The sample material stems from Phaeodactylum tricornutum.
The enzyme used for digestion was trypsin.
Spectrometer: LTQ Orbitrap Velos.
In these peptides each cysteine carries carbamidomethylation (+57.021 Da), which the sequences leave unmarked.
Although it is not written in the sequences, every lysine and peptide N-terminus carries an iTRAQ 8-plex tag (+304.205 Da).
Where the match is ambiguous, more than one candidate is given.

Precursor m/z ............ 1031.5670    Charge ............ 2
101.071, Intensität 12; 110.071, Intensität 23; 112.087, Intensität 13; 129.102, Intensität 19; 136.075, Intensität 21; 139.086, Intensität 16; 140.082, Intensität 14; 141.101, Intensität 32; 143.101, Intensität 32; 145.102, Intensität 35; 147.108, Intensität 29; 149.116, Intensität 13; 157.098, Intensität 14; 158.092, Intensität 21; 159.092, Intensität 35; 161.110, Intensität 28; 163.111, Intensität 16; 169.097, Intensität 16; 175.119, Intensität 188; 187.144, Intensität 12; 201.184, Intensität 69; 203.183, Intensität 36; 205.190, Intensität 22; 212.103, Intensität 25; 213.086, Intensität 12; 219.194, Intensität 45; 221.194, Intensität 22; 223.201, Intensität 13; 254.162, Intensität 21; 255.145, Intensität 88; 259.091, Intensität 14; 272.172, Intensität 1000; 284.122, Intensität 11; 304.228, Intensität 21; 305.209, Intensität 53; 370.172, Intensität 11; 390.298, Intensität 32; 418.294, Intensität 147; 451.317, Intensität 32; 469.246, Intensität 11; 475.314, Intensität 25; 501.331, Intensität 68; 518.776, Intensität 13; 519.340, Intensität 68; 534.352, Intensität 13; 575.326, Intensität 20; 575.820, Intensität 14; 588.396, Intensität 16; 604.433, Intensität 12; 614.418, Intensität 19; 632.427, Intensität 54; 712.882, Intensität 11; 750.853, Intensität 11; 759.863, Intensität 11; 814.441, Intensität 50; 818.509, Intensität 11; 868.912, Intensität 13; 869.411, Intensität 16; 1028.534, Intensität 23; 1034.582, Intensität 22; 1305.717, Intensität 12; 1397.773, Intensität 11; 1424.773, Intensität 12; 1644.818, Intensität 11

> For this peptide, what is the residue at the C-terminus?
R = arginine.

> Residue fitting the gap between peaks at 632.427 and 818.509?
Subtraction gives 186.082, which matches the residue mass of tryptophan (W) (186.079).

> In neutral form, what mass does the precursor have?
In daltons, 2061.119, from (m/z − 1.00728) × 2.

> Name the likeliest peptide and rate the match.
ITIWTDVDGVLSADPR, almost certain

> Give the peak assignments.
112.087 [R-NH3 immonium], 129.102 [int(GV-CO)], 157.098 [int(GV)], 158.092 [y(1)-NH3], 159.092 [W immonium], 175.119 [y(1)], 213.086 [int(DP)], 254.162 [y(2)-H2O], 255.145 [y(2)-NH3], 272.172 [y(2)], 284.122 [int(ADP)], 370.172 [y(3)-NH3], 390.298 [a(1)], 418.294 [b(1)], 501.331 [b(2)-H2O], 519.340 [b(2)], 604.433 [a(3)], 614.418 [b(3)-H2O], 632.427 [b(3)], 814.441 [y(8)], 818.509 [b(4)], 1028.534 [y(10)], 1034.582 [b(6)], 1644.818 [y(15)]

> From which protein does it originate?
Bifunctional aspartokinase (PHATRDRAFT_22113, B7G5P2), residues 266 to 281.

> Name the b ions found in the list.
b1, b2, b3, b4 and b6.

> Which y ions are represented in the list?
y1, y2, y8, y10 and y15.